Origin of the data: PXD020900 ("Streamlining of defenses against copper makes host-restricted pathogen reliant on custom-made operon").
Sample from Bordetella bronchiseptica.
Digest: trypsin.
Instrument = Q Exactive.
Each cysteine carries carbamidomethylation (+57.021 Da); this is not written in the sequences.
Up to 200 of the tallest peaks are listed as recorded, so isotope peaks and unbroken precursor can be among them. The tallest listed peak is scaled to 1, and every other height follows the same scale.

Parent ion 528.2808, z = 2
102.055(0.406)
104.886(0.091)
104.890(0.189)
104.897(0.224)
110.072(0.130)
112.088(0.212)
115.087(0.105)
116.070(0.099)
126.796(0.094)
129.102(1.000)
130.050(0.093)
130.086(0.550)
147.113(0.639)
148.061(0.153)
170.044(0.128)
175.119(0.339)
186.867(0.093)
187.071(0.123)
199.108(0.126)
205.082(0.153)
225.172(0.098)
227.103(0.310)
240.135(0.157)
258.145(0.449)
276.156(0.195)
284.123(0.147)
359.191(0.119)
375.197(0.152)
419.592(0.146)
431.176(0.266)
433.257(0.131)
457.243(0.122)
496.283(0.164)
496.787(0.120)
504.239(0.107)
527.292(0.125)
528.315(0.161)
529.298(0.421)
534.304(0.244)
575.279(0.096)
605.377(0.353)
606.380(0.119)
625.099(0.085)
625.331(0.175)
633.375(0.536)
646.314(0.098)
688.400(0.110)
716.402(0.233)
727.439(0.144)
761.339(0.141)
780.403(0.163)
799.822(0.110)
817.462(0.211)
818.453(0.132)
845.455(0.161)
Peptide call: RLYTVM(ox)EK - high, 99%
Modifications: oxidation on M6
Calculated mass: 1054.5481 Da
Mass error: -1.0 ppm
Explained intensity: 49%
Bonds covered: 5 of 7
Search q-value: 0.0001
Species: Bordetella bronchiseptica
Residues whose order the peaks leave open: R1-Y3
Ions assigned: immonium E (102.055), immonium R-17 (112.088), y1-18 (129.102), y1-17 (130.086), y1 (147.113), y2-18 (258.145), y2 (276.156), y3-64 (359.191), b3 (433.257), precursor-64^2 (496.283), precursor-64^2 M+1 (496.787), b4 (534.304), a5 (605.377), a5 M+1 (606.380), b5 (633.375), b6 (780.403), b7-64 (845.455)